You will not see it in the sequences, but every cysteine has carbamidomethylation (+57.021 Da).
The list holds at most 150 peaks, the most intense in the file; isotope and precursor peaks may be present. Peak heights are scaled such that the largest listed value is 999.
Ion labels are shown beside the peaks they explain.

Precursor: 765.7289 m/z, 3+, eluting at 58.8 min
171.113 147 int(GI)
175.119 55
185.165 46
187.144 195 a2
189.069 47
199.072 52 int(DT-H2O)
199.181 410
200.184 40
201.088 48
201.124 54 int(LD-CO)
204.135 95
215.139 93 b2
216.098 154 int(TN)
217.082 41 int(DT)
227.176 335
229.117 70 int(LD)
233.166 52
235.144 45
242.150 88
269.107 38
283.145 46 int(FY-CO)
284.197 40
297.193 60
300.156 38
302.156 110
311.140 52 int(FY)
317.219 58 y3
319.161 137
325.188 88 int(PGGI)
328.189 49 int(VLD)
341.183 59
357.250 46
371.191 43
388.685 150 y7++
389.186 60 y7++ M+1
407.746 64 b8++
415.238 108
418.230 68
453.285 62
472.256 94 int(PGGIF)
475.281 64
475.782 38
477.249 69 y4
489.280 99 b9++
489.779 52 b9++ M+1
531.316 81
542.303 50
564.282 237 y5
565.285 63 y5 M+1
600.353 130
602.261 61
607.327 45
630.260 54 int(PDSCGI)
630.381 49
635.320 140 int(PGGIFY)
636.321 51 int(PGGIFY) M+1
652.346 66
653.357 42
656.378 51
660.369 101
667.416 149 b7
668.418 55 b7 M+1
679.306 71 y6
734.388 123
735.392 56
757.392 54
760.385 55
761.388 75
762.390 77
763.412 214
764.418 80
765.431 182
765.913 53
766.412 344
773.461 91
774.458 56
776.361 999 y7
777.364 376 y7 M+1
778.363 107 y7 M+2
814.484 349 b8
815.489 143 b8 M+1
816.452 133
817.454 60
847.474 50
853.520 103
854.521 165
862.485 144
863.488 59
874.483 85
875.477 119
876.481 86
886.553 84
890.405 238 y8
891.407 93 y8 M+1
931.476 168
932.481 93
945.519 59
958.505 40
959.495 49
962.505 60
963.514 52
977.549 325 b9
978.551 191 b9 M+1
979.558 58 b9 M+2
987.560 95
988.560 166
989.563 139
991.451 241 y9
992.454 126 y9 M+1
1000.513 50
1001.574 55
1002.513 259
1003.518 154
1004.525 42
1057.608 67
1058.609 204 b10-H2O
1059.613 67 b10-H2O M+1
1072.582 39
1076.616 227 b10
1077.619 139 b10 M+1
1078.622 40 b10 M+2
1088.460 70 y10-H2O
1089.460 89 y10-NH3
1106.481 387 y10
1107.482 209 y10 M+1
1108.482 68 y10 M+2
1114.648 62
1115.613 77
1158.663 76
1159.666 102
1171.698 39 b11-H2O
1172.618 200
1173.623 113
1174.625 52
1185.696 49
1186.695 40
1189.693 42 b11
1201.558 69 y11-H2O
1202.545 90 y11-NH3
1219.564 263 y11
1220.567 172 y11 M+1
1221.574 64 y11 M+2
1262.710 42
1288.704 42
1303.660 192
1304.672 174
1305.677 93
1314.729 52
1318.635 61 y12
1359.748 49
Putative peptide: TLKPGGIFYVLDTNPDSCGIK (almost certain)
PTMs: only the fixed ones | Elemental formula: C103H163N25O32S | Theoretical neutral mass: 2294.1617 Da | Precursor error: +1.4 ppm | Share of listed intensity explained: 49% | Protein match: Methyltransferase domain-containing protein (GPY51_03395, A0A6L9JFZ2) | Species: Photorhabdus laumondii | Precursor neutral mass: 2294.165 Da | Residues whose order the peaks leave open: T1-L2, K3-I7, G19-K21

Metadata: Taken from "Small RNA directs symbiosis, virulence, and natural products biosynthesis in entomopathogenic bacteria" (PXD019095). Source species: Photorhabdus laumondii. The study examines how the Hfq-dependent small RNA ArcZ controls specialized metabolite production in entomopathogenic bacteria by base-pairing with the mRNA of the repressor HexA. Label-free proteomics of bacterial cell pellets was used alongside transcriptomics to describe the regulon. Digestion was done with trypsin. Spectra from Q Exactive.